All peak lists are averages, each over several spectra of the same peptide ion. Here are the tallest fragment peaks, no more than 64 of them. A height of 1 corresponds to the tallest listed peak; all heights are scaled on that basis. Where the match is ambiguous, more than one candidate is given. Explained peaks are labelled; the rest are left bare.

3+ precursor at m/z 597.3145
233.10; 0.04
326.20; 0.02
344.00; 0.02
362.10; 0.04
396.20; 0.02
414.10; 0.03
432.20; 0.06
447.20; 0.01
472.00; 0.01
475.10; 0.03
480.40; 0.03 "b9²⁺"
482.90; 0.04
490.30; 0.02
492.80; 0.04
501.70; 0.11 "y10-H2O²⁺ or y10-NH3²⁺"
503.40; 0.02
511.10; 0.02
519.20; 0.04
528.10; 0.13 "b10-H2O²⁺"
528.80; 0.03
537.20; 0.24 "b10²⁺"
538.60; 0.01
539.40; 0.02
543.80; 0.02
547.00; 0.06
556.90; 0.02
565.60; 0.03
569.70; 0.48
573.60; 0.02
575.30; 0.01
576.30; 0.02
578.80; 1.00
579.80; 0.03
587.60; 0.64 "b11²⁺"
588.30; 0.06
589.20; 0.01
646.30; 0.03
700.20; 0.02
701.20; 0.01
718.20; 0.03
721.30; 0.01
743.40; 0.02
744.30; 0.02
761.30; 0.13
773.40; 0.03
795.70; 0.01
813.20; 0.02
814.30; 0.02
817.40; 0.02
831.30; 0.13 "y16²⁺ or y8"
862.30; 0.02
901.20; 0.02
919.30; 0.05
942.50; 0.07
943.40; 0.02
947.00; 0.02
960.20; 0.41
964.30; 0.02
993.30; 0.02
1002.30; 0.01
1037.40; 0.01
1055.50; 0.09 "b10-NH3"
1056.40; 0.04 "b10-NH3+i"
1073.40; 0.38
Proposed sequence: ETLAENLTSLTLSNGAR
How sure: 90%
Modified residues: none
Molecular formula: C74H128N22O29
Calculated monoisotopic mass: 1788.9218 Da
Explained intensity: 27%
Order not fixed by the main ion series: E1-S9, L12-R17

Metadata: Material from Escherichia coli was analysed. Ion dissociation was performed by CID. MS2 resolution: low (0.5 m/z tolerance).